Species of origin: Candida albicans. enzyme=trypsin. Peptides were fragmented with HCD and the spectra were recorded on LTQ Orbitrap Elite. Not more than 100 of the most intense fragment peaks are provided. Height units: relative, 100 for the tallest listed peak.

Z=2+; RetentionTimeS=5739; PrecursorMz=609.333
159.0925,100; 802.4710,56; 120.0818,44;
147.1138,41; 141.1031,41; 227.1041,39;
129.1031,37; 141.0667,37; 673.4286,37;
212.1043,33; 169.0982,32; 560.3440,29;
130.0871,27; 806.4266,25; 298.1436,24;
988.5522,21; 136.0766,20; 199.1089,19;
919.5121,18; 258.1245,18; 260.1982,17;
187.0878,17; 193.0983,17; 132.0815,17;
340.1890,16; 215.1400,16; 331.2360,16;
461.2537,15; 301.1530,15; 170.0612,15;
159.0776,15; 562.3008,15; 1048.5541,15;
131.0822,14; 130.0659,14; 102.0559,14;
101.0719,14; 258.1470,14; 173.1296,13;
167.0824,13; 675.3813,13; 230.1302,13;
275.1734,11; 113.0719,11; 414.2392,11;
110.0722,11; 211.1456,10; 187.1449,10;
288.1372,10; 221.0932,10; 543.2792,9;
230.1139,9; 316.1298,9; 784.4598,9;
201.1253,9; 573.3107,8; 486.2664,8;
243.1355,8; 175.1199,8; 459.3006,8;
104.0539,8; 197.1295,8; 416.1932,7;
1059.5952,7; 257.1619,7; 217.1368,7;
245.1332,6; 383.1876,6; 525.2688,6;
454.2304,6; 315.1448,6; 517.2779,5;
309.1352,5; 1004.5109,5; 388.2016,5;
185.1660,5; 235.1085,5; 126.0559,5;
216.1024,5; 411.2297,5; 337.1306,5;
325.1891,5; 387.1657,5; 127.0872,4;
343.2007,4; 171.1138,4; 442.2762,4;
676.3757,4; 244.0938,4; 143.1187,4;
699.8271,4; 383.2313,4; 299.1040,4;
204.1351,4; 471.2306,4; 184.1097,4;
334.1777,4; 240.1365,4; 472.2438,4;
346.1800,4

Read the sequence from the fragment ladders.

The precursor sits at m/z 609.333 with charge 2+, so the neutral mass is 1216.651 Da.

y ions: C-terminus first, starting mass water plus a proton (19.018):
y1 147.1138: +128.0960 = K
y2 260.1982: +113.0844 = L/I
y3 331.2360: +71.0378 = A
y4 459.3006: +128.0646 = Q
y5 560.3440: +101.0434 = T
y6 673.4286: +113.0846 = L/I
y7 802.4710: +129.0424 = E
y8 988.5522: +186.0812 = W
y9 1059.5952: +71.0430 = A
Mass difference, last y ion to MH+: 158.06 = a gap (could be A + S, or G + T, in either order)

The b series is read from the N-terminus and starts from a proton (1.007):
b2 159.0776: +158.0703 = a gap (could be A + S, or G + T, in either order)
b3 230.1139: +71.0363 = A
b4 416.1932: +186.0793 = W

What the steps support is (158.0703 Da)AWELTQALK; they leave the rest open. Read L as L or I.

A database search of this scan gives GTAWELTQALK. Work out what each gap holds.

158.0703 Da is GT, whose residues add up to 158.069.
Calculated mass 1216.645 Da; observed 1216.651 Da.

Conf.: 99%
Peak assignments: imm(W) at 159.0925 | y7+ at 802.4710 | y1+ at 147.1138 | y1-H2O+ at 129.1031 | b2-H2O+ at 141.0667 | y6+ at 673.4286 | b3-H2O+ at 212.1043 | y5+ at 560.3440 | y1-NH3+ at 130.0871 | y8+ at 988.5522 | y2+ at 260.1982 | y3+ at 331.2360 | TQA internal at 301.1530 | b2+ at 159.0776 | a2+ at 131.0822 | imm(E) at 102.0559 | imm(Q) at 101.0719 | LTQA internal at 414.2392 | b3+ at 230.1139 | y7-H2O+ at 784.4598 | y8-NH3++ at 486.2664 | y4+ at 459.3006 | b4+ at 416.1932 | y9+ at 1059.5952 | a4+ at 388.2016 | LTQ-H2O internal at 325.1891 | AWE internal at 387.1657 | LTQ internal at 343.2007 | ELTQ internal at 472.2438